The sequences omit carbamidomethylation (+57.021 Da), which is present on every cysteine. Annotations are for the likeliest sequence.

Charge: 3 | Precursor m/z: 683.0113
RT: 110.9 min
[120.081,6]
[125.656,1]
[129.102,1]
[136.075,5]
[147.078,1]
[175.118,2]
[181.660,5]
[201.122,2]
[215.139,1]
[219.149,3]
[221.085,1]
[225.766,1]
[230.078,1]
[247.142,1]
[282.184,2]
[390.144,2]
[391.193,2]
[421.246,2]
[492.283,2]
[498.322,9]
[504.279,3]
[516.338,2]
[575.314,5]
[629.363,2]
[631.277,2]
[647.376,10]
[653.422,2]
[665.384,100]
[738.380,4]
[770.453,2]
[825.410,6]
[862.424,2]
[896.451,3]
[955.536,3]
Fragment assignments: 175.118 y1 +R, 391.193 y3 +SE, 504.279 y4 +L, 575.314 y5 +A, 738.380 y6 +Y, 825.410 y7 +S, 896.451 y8 +A, 862.424 y17 2+, 421.246 b4, 492.283 b5 +A, 136.075 immonium Y
Putative peptide: [Gln->pyro-Glu]-QVLPALAAEGAM[Oxidation]ASYALSER (confidence 99%)
Modified residues: cyclisation to pyroglutamate on the N-terminus and oxidation on M12; Calculated mass: 2046.0092 Da; Error: +1.4 ppm; Share of listed intensity explained: 18%; Backbone bonds with an ion: 10 of 19; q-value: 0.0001; Taxon: Mycobacterium tuberculosis

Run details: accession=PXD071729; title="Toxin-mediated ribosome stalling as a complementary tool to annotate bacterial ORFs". Sample: Mycobacterium tuberculosis H37Rv. Protease: trypsin. Instrument | Orbitrap Eclipse.